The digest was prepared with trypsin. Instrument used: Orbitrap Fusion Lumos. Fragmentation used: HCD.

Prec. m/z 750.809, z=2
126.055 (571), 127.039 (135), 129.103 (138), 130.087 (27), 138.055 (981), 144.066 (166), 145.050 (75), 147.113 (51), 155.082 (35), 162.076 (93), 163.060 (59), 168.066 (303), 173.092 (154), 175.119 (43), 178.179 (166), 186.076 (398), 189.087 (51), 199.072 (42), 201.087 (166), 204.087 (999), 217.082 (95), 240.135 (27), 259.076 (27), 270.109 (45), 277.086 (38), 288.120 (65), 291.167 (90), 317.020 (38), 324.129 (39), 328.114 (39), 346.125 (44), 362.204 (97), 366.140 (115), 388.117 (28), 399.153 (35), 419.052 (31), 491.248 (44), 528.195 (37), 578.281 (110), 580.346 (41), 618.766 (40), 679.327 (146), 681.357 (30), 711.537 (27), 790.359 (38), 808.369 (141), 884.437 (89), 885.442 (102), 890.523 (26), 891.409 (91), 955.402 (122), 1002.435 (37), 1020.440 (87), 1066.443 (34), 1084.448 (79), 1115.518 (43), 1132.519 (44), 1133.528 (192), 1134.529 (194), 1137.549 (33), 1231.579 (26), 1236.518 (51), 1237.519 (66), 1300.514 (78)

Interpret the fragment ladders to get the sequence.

The precursor appears at m/z 750.809 with charge 2+; its neutral mass is 1499.603 Da.

y series, C-terminal end first, starting from the mass of water plus a proton (19.018):
y1 147.113: +128.095 = K
y3 291.167: +144.054 = a gap, perhaps G + S
y4 362.204: +71.037 = A
y5 491.248: +129.044 = maybe E
y6 578.281: +87.033 = S
y7 679.327: +101.046 = T
y8 808.369: +129.042 = E
y9 955.402: +147.033 = M(+15.99)
y10 1084.448: +129.046 = E
y12 1300.514: +216.066 = a gap, perhaps D + T, or E + S
MH+ minus the last y ion: 200.10 = a gap, perhaps A + E, or L/I + S, or T + V

In the b series, reading runs from the N-terminus and begins at a proton (1.007):
b2 201.087: +200.080 = a gap, perhaps A + E
b3 288.120: +87.033 = S

Across the two ladders, b 288.120 to the complement of y 1084.448: 129.05 = E

The steps fix [200.080 Da]SEEM[Oxidation]ETS[129.044 Da]A[144.054 Da]K, where a mass stands for residues that they leave open.

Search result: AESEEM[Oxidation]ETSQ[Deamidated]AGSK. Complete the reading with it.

- AE: calculated 200.080, observed 200.080
- Q[Deamidated]: calculated 129.043, observed 129.044
- GS: calculated 144.053, observed 144.054
Calculated mass 1499.593 Da; observed 1499.603 Da.

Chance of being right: 99%
Matched peaks:
mz,ion
147.113,y1
291.167,y3
362.204,y4
491.248,y5
578.281,y6
679.327,y7
808.369,y8
955.402,y9
1084.448,y10
1300.514,y12
201.087,b2
288.120,b3
129.103,y1-18
130.087,y1-17
790.359,y8-18
891.409,y9-64
1066.443,y10-18
1236.518,y12-64
270.109,b3-18
399.153,b4-18
528.195,b5-18
173.092,a2
328.114,internal-ESE-18
346.125,internal-ESE
1237.519,y12-64 iso1